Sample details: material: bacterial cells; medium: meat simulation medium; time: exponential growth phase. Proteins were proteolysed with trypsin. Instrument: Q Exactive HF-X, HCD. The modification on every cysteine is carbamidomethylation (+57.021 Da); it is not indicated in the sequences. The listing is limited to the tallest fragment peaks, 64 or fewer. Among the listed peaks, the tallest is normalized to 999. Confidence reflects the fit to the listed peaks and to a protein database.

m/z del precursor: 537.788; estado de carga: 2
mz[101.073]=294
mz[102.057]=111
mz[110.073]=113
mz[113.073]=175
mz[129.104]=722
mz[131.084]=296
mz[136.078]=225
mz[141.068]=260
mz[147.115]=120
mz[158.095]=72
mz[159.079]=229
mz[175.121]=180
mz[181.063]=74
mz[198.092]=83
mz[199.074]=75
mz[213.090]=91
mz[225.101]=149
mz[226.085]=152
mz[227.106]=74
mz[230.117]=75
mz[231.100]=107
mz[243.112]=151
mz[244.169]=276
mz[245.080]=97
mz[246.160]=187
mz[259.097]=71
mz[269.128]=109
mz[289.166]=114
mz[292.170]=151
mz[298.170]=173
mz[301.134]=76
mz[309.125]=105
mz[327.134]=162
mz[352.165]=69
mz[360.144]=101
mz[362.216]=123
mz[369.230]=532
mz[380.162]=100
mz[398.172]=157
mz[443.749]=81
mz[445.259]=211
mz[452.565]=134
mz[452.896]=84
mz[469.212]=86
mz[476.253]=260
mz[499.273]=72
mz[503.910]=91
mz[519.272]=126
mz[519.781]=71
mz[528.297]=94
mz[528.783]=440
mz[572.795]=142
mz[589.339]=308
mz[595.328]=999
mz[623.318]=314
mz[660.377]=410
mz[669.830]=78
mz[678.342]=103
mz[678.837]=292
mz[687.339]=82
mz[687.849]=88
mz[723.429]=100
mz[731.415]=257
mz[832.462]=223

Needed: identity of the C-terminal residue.
R, that is, arginine.

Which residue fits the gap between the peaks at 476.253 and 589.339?
They sit 113.086 apart, and that matches leucine or isoleucine (L/I) (residue mass 113.084).

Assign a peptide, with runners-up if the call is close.
QNTAALTEAR
Certainty: 99%
Runners-up: none found

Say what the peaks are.
- a1, 101.073
- imm(E), 102.057
- y1-NH3, 158.095
- y1, 175.121
- b2-H2O, 225.101
- b2-NH3, 226.085
- b2, 243.112
- y2, 246.160
- b3-NH3, 327.134
- b4-NH3, 398.172
- b5-NH3, 469.212
- y4, 476.253
- p-H2O 2+, 528.783
- y5, 589.339
- y6, 660.377
- y7, 731.415
- y8, 832.462

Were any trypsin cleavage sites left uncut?
None were missed.

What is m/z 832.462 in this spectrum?
Assignment for m/z 832.462: y8, i.e. the last 8 residues (TAALTEAR), charge 1+.

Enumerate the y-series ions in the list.
y1, y2, y4, y5, y6, y7 and y8.

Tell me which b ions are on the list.
b2.